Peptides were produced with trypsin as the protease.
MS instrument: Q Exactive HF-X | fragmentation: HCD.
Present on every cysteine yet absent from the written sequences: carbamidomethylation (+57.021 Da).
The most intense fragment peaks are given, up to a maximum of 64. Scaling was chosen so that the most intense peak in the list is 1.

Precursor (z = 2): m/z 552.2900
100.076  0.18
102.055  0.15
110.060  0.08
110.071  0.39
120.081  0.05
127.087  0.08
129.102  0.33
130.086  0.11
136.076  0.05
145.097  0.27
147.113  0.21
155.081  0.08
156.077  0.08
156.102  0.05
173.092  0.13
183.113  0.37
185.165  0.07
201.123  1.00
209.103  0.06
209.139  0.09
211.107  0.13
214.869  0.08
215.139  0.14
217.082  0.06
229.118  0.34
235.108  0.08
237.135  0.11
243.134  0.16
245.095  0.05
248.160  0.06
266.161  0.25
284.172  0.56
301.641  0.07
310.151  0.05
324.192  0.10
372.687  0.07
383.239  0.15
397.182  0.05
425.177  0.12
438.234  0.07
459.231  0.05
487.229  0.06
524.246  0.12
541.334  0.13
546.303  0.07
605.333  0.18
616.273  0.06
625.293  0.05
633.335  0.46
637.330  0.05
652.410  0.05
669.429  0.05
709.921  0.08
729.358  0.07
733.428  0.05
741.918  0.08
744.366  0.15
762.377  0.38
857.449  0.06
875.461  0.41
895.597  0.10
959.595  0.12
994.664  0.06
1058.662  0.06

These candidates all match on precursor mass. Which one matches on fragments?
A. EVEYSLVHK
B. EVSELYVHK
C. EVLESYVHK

Option: C; peptide: EVLESYVHK. Count the b and y ions that match: 6 for A, 7 for B and 9 for C.

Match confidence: 0.99
Fragment assignments:
102.055,a1
110.071,imm. H
129.102,y1-H2O
130.086,y1-NH3
136.076,imm. Y
147.113,y1
201.123,a2
209.139,internal-VH-CO
211.107,b2-H2O
215.139,internal-LE-CO
217.082,internal-ES
229.118,b2
237.135,internal-VH
243.134,internal-LE
266.161,y2-H2O
284.172,y2
324.192,b3-H2O
372.687,y6-H2O++
383.239,y3
438.234,y7++
487.229,internal-SYVH
546.303,y4
633.335,y5
744.366,y6-H2O
762.377,y6
857.449,y7-H2O
875.461,y7